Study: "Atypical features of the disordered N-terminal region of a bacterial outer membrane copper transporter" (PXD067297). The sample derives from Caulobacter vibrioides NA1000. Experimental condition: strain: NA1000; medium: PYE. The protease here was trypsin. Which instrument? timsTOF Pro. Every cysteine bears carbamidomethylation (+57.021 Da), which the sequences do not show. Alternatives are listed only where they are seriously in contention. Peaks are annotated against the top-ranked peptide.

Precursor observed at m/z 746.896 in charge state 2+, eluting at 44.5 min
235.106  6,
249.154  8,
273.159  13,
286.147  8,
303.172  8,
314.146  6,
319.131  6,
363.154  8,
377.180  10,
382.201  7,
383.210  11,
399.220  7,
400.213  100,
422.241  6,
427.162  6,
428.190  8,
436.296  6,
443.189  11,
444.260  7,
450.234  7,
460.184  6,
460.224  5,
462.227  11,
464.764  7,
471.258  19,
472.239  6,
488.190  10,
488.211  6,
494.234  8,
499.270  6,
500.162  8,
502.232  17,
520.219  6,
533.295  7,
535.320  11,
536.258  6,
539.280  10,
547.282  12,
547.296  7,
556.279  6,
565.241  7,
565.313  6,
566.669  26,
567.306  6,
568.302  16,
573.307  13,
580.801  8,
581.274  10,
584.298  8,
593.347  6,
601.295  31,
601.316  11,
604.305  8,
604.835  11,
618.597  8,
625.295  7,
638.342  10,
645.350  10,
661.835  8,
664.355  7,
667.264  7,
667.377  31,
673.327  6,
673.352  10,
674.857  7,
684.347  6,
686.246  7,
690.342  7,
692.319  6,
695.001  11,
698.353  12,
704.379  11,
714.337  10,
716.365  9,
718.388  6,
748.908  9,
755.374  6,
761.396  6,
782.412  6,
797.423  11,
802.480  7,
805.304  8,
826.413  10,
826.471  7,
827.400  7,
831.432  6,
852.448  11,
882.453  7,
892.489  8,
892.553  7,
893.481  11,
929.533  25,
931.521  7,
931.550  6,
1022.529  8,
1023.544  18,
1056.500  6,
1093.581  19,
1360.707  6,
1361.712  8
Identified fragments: y3 +VAN at 303.172, y4 +P at 400.213, y5 +A at 471.258, y7 +PV at 667.377, y9 +PQ at 892.489, b5 at 488.211, b6 +L at 601.295, b7 +P at 698.353, b8 +Q at 826.413, b10 +PV at 1022.529, b11 +A at 1093.581, b14 +PVA at 1360.707, a5 at 460.224, a6 at 573.307, int GVEL at 399.220, int PQPV at 422.241, int PVAPVA at 535.320, b14 iso1 at 1361.712
Rank 1: AMGVELPQPVAPVAN (secure, 99%)
Mods: none; Molecular formula: C66H109N17O20S; Monoisotopic mass: 1491.7755 Da; Source protein: Endoribonuclease L-PSP (CCNA_02241, A0A0H3CA66); Protein positions: 12-26